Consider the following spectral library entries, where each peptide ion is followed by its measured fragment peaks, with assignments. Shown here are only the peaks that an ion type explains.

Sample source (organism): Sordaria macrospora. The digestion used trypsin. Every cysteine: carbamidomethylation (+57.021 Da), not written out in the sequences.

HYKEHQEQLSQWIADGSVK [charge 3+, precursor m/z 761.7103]
BEGIN PEAKS
159.090|12 = immonium W;
216.098|9 = int. SQ;
246.181|10 = y2;
273.135|34 = a2;
301.129|52 = b2;
390.235|59 = y4;
505.261|23 = y5;
540.254|8 = b4-18;
541.247|8 = b4-17;
576.298|75 = y6;
689.383|68 = y7;
695.327|15 = b5;
806.355|8 = b6-17;
823.380|29 = b6;
854.920|11 = y15-17(2+);
875.462|78 = y8;
952.436|26 = b7;
986.496|24 = y9-17;
1003.520|29 = y9;
1080.475|53 = b8;
1090.549|100 = y10;
1165.575|15 = a9;
1176.549|16 = b9-17;
1193.554|50 = b9;
1203.638|37 = y11;
1262.580|18 = b10-18;
1280.597|25 = b10;
1314.666|8 = y12-17;
1390.644|21 = b11-18;
1408.661|41 = b11;
1460.717|9 = y13;
1577.707|12 = b12-17;
1594.736|22 = b12;
2146.043|53 = y18
END PEAKS
Estimated confidence: very high

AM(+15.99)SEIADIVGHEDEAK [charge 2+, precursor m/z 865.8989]
BEGIN PEAKS
129.102|11 = y1-18;
147.113|13 = y1;
155.081|7 = b2-64;
217.082|10 = int. SE;
218.150|19 = y2;
219.079|50 = b2;
242.113|8 = b3-64;
288.102|10 = b3-18;
306.112|18 = b3;
330.164|12 = y3-17;
371.155|8 = b4-64;
417.143|28 = b4-18;
435.154|37 = b4;
462.220|11 = y4;
520.243|10 = a5;
530.228|9 = b5-18;
548.240|12 = b5;
728.319|28 = y6;
734.302|9 = b7;
767.336|7 = y7-18;
785.342|91 = y7;
884.410|61 = y8;
997.493|39 = y9;
1095.492|10 = y10-17;
1112.523|80 = y10;
1183.558|100 = y11;
1296.649|18 = y12
END PEAKS
Estimated confidence: very high

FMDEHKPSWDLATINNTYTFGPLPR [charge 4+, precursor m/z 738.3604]
BEGIN PEAKS
215.139|4 = int. TI;
216.098|4 = int. NT;
228.134|4 = int. IN;
229.093|8 = int. NN;
237.123|6 = int. TY-28;
251.121|20 = a2;
255.145|11 = y2-17;
265.118|5 = int. TY;
268.164|3 = int. GPL;
272.172|17 = y2;
279.115|5 = b2;
312.130|6 = int. NNT-18;
330.141|5 = int. NNT;
394.143|4 = b3;
482.308|61 = y4;
486.196|4 = int. PSWD;
539.330|100 = y5;
660.243|8 = b5;
686.397|91 = y6;
787.445|89 = y7;
788.330|11 = b6;
827.889|9 = b14-17(2+);
950.508|83 = y8;
1051.545|7 = y9;
1165.596|3 = y10;
1261.624|3 = y11-18;
1262.614|5 = y11-17;
1273.514|24 = b10;
1358.616|3 = a11;
1386.610|12 = b11;
1457.655|20 = b12;
1540.686|54 = b13-18;
1558.697|33 = b13;
1785.820|23 = b15
END PEAKS
Estimated confidence: very high

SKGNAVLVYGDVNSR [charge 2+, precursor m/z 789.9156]
BEGIN PEAKS
136.075|2 = immonium Y;
171.112|2 = int. AV;
172.071|3 = int. GN;
175.118|13 = y1;
198.124|4 = b2-18;
216.134|18 = b2;
243.109|7 = int. GNA;
255.144|4 = b3-18;
273.155|3 = b3;
342.178|11 = int. GNAV;
359.166|3 = y3-17;
370.171|4 = b4-17;
376.196|2 = y3;
387.200|5 = b4;
441.210|15 = b5-17;
458.235|8 = b5;
475.263|28 = y4;
529.307|5 = a6;
540.280|18 = b6-17;
557.306|26 = b6;
647.312|36 = y6;
653.368|3 = b7-17;
670.386|11 = b7;
746.406|3 = y14(2+);
752.424|2 = b8-17;
769.457|4 = b8;
810.376|76 = y7;
909.443|57 = y8;
1022.526|100 = y9;
1121.596|18 = y10;
1363.696|14 = y13
END PEAKS
Estimated confidence: very high

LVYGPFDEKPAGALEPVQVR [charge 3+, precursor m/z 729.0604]
BEGIN PEAKS
155.082|1 = int. GP;
175.119|6 = y1;
185.165|49 = a2;
213.160|24 = b2;
217.133|7 = int. PF-28;
221.092|2 = int. YG;
243.135|2 = int. LE;
245.129|2 = int. PF;
299.686|2 = y5(2+);
302.149|1 = int. GPF;
360.153|9 = int. PFD;
402.243|2 = y3;
417.175|7 = int. GPFD;
433.246|3 = b4;
489.202|7 = int. PFDE;
581.341|1 = y5-17;
598.368|65 = y5;
617.292|9 = int. PFDEK;
709.400|2 = y6-18;
727.410|18 = y6;
840.490|8 = y7;
968.549|11 = y9;
1039.602|2 = y10;
1136.644|100 = y11;
1264.726|4 = y12;
1393.781|3 = y13;
1752.933|5 = y16
END PEAKS
Estimated confidence: very high

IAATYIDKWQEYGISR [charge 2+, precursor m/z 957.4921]
BEGIN PEAKS
136.076|8 = immonium Y;
157.133|7 = a2;
173.092|4 = int. AT;
175.120|9 = y1;
185.128|22 = b2;
237.124|4 = int. TY-28;
244.129|12 = int. DK;
249.160|4 = int. YI-28;
256.165|11 = b3;
262.151|10 = y2;
265.119|7 = int. TY;
277.154|3 = int. YI;
318.146|8 = int. ATY-18;
336.155|5 = int. ATY;
339.202|16 = b4-18;
357.213|14 = b4;
407.195|10 = int. AATY;
432.256|15 = y4;
449.241|6 = int. ATYI;
492.282|11 = a5;
502.264|16 = b5-18;
520.277|23 = b5;
583.803|4 = y9(2+);
595.320|23 = y5;
615.352|5 = b6-18;
633.359|5 = b6;
697.858|3 = y11(2+);
724.361|19 = y6;
748.384|6 = b7;
779.398|11 = y12(2+);
829.904|10 = y13(2+);
834.399|4 = y7-18;
852.422|41 = y7;
856.417|2 = y14-18(2+);
865.427|13 = y14(2+);
876.484|3 = b8;
900.950|8 = y15(2+);
948.482|10 = p-18(2+);
1038.498|97 = y8;
1062.552|11 = b9;
1166.597|65 = y9;
1190.613|3 = b10;
1263.620|3 = y10-18;
1281.620|100 = y10;
1319.677|4 = b11;
1394.704|66 = y11;
1482.719|2 = b12;
1539.738|2 = b13;
1557.764|35 = y12;
1658.817|12 = y13;
1729.832|9 = y14
END PEAKS
Estimated confidence: very high